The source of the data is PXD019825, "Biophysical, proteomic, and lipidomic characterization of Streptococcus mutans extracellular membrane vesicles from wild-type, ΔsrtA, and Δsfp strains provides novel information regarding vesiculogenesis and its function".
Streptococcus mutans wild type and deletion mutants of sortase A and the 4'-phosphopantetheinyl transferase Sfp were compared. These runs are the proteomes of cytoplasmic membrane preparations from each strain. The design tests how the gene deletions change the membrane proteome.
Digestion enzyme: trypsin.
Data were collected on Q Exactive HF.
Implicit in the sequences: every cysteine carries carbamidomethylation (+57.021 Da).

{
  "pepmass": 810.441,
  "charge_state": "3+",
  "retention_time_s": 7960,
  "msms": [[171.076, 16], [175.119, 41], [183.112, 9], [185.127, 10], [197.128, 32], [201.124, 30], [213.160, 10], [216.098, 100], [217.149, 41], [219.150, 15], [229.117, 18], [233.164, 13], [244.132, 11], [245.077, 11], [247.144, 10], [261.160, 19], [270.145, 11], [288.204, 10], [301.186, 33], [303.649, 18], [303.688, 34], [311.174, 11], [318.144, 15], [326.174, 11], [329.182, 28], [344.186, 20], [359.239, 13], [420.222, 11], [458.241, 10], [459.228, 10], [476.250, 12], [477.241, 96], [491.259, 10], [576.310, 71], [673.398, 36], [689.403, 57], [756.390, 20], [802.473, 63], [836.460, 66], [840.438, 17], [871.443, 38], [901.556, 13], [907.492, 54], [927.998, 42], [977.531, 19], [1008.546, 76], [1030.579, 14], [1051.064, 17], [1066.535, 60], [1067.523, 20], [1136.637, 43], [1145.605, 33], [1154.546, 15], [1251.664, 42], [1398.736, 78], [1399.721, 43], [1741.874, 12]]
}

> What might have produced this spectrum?
SGALFVLTEIFDKTAYSNIALR (prob. 99%)

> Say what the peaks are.
216.098 b3
1398.736 y12
1008.546 y9
836.460 y7
907.492 y8
1136.637 y10
1251.664 y11
927.998 y16^2
175.119 y1
673.398 y6
301.186 a4
329.182 b4
261.160 internal LF
977.531 y17^2
1051.064 y18^2
219.150 internal FV-CO
233.164 internal LF-CO
359.239 y3
476.250 b5
311.174 b4-H2O
247.144 internal FV
185.127 internal AL
213.160 internal VL
458.241 b5-H2O
288.204 y2
Another precursor seems to contribute: QALSDAGLSLSEIDEVILVGGSTR [z=3] - y4 420.222, y5 477.241, y6 576.310, b8 756.390, y8 802.473, b17 1741.874